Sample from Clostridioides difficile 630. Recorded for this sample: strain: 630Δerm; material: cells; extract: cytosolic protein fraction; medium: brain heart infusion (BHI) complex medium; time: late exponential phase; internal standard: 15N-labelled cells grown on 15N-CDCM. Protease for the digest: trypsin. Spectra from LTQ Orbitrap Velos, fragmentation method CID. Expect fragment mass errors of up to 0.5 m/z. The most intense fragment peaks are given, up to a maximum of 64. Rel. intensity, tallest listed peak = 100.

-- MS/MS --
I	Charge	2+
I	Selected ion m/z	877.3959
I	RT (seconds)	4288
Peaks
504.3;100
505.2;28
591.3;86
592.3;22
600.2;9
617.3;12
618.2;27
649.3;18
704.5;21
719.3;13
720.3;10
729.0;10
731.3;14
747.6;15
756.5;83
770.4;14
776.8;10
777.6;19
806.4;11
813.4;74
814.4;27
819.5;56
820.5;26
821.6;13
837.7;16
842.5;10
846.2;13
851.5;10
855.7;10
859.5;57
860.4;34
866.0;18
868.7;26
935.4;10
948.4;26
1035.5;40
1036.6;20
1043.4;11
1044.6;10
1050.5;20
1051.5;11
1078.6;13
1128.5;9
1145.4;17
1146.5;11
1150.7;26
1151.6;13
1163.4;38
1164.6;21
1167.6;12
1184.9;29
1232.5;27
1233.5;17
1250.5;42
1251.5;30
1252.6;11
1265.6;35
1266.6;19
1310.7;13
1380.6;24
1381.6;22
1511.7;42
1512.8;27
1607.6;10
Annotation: 504.3: y4, 591.3: y5, 704.5: y6, 819.5: y7, 948.4: y8, 1035.5: y9, 1150.7: y10, 1265.6: y11, 1380.6: y12, 1511.7: y13, 756.5: y13²⁺, 719.3: b6, 806.4: b7, 935.4: b8, 1050.5: b9, 1163.4: b10, 1250.5: b11, 1607.6: b14, 1145.4: b10-H2O, 1232.5: b11-H2O, 505.2: y4 isotope, 592.3: y5 isotope, 820.5: y7 isotope, 1036.6: y9 isotope, 1051.5: b9 isotope, 1146.5: b10-H2O isotope, 1151.6: y10 isotope, 1164.6: b10 isotope, 1233.5: b11-H2O isotope, 1251.5: b11 isotope, 1266.6: y11 isotope, 1381.6: y12 isotope, 1512.8: y13 isotope
Peptide call: LEMDDDSEDLSPLFK
Estimated confidence: almost certain
Calculated mass: 1752.7764 Da
Precursor error: +0.5 ppm
Matched intensity: 63%
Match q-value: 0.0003
From protein: Large ribosomal subunit assembly factor BipA (bipA, Q185Q6)
Protein positions: 176-190
Organism: Clostridioides difficile